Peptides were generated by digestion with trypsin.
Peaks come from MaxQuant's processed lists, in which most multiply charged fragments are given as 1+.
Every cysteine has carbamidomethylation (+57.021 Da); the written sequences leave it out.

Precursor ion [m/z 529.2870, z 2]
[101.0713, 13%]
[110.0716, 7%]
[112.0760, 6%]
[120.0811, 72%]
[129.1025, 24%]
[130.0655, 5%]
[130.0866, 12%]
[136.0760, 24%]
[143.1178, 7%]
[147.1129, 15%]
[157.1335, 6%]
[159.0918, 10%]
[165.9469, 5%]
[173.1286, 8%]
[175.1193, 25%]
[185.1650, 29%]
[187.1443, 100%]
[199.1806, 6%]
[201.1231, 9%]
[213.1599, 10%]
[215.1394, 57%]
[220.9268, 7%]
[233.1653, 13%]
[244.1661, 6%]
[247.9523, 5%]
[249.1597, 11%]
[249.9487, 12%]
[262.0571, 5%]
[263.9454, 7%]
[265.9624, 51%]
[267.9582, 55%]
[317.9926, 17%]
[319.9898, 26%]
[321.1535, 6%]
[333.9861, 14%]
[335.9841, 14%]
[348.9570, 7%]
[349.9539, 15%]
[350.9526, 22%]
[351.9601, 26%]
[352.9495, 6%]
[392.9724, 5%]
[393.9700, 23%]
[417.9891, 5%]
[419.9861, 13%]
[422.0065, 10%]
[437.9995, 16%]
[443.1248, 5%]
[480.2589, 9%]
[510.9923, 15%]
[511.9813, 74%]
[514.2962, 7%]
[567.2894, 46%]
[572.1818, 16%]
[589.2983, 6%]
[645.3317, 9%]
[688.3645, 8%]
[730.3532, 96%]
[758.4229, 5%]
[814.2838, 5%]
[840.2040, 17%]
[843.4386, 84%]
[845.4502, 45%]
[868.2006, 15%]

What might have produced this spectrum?
TILYYQTR (0.95)

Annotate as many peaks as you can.
101.0713 (imm Q); 136.0760 (imm Y); 175.1193 (y1); 187.1443 (a2); 215.1394 (b2); 567.2894 (y4); 730.3532 (y5); 843.4386 (y6)

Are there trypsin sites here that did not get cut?
It has none.

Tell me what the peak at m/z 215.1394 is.
The signal at m/z 215.1394 is annotated b2: the first 2 residues (TI), charge 1+.

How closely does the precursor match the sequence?
-0.9 ppm, based on a calculated m/z of 529.2875.

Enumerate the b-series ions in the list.
b2.